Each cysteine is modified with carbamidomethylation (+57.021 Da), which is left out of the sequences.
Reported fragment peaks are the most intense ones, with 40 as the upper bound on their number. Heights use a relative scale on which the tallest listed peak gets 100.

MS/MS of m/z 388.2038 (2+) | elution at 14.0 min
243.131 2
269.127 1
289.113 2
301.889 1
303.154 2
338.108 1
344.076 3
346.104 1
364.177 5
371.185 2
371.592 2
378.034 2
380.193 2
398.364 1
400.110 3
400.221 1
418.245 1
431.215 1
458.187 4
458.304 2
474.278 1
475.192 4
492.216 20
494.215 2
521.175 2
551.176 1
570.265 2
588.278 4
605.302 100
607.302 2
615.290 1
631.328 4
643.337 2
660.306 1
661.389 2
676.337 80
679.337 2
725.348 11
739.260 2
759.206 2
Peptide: VALEGMR (toss-up)
Measured neutral mass: 774.393 Da
Interpreted peaks: [(605.302, "y5"), (676.337, "y6"), (492.216, "y4"), (475.192, "y4-17"), (588.278, "y5-17"), (303.154, "y5^2+")]

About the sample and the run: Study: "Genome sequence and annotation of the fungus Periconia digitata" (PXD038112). Sampled organism(s): Periconia digitata. Recorded for this sample: strain: Y3 (CNCM I-4278); material: mycelium. Digestion protease: trypsin. The data come from timsTOF Pro.